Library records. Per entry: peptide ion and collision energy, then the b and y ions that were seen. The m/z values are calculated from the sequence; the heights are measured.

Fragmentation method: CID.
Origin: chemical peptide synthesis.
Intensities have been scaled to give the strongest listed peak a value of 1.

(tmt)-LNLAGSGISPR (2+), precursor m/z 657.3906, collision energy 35
272.172=0.10 y2 | 343.254=0.38 b1 |
359.204=0.08 y3 | 372.704=0.01 y8(2+) |
429.246=0.09 y9(2+) | 457.297=0.46 b2 |
472.288=0.07 y4 | 486.267=0.01 y10(2+) |
529.309=0.13 y5 | 570.381=0.54 b3 |
616.341=0.09 y6 | 641.418=0.41 b4 |
673.363=0.41 y7 | 698.440=0.14 b5 |
744.400=0.69 y8 | 785.472=0.19 b6 |
842.493=0.42 b7 | 857.484=0.32 y9 |
955.577=0.51 b8 | 971.527=1.00 y10 |
1042.609=0.64 b9 | 1139.662=0.10 b10

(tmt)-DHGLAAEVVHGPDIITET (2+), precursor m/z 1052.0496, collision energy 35
345.197=0.19 b1 | 463.240=0.01 y4 |
482.256=0.06 b2 | 539.278=0.05 b3 |
561.311=0.02 b9(2+) | 576.324=0.02 y5 |
590.814=0.04 y11(2+) | 629.841=0.15 b10(2+) |
652.362=0.08 b4 | 655.335=0.02 y12(2+) |
658.351=0.17 b11(2+) | 690.854=0.09 y13(2+) |
691.351=0.05 y6 | 706.878=0.05 b12(2+) |
723.399=0.09 b5 | 726.372=0.10 y14(2+) |
764.391=0.82 b13(2+) | 788.404=0.08 y7 |
794.436=0.11 b6 | 811.425=0.07 y16(2+) |
820.933=0.50 b14(2+) | 845.425=0.20 y8 |
877.475=0.68 b15(2+) | 879.955=0.08 y17(2+) |
923.478=0.30 b7 | 927.999=0.12 b16(2+) |
982.484=0.45 y9 | 992.521=1.00 b17(2+) |
1022.547=0.50 b8 | 1081.552=0.10 y10 |
1121.615=0.65 b9 | 1180.621=0.07 y11 |
1258.674=0.54 b10 | 1309.663=0.04 y12 |
1315.696=0.16 b11 | 1380.701=0.05 y13 |
1451.738=0.07 y14 | 1527.775=0.04 b13 |
1564.822=0.02 y15 | 1621.843=0.06 y16 |
1640.859=0.03 b14 | 1753.943=0.01 b15 |
1758.902=0.14 y17

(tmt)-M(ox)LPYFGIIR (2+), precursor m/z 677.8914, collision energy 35
229.658=0.01 y4(2+) | 288.203=0.02 y2 |
377.206=0.67 b1 | 401.287=0.05 y3 |
433.250=0.01 y7(2+) | 458.309=0.03 y4 |
490.290=1.00 b2 | 587.342=0.09 b3 |
605.377=0.13 y5 | 750.406=0.09 b4 |
768.440=0.02 y6 | 865.493=0.32 y7 |
897.474=0.03 b5 | 954.496=0.11 b6 |
978.577=0.16 y8 | 1067.580=0.07 b7 |
1180.664=0.10 b8

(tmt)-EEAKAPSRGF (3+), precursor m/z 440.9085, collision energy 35
166.086=0.04 y1 | 223.108=0.02 y2 |
282.150=0.44 y5(2+) | 317.669=0.14 y6(2+) |
344.197=0.09 b4(2+) | 359.213=0.08 b1 |
379.209=0.03 y3 | 379.716=0.58 b5(2+) |
381.716=0.07 y7(2+) | 417.235=0.58 y8(2+) |
428.242=0.07 b6(2+) | 466.241=0.07 y4 |
471.758=0.02 b7(2+) | 488.255=0.33 b2 |
549.809=0.01 b8(2+) | 559.292=0.18 b3 |
563.294=1.00 y5 | 578.320=0.05 b9(2+) |
634.331=0.21 y6 | 687.387=0.15 b4 |
758.425=0.03 b5